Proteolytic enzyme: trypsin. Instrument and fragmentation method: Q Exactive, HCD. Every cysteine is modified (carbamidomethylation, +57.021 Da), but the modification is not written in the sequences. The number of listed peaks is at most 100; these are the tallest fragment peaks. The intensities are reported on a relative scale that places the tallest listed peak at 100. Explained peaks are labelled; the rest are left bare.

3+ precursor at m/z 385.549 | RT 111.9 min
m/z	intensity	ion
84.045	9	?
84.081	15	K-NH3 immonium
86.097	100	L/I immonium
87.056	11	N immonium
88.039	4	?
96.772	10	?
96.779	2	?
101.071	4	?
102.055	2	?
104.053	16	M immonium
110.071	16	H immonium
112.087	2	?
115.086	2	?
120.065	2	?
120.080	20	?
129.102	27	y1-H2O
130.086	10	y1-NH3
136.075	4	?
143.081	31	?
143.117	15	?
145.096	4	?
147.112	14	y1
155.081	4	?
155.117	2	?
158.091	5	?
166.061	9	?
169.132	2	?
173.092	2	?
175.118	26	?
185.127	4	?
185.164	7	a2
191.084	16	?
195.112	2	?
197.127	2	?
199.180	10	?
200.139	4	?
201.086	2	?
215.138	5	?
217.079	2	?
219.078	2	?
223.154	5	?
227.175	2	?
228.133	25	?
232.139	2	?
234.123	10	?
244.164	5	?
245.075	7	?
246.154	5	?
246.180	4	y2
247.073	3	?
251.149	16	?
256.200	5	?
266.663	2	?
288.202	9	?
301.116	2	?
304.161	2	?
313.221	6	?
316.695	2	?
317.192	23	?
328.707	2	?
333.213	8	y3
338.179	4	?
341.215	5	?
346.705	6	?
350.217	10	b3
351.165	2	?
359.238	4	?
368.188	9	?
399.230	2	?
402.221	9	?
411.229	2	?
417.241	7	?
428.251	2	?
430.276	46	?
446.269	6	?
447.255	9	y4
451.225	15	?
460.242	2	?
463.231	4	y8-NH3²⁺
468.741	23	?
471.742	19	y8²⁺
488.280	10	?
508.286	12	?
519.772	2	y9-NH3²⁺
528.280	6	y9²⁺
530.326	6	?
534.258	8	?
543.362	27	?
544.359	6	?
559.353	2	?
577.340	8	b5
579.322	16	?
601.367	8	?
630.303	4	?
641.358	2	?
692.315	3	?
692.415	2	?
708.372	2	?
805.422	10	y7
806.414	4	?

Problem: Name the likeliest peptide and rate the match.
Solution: VIHINMNSVK
Posterior probability: 0.99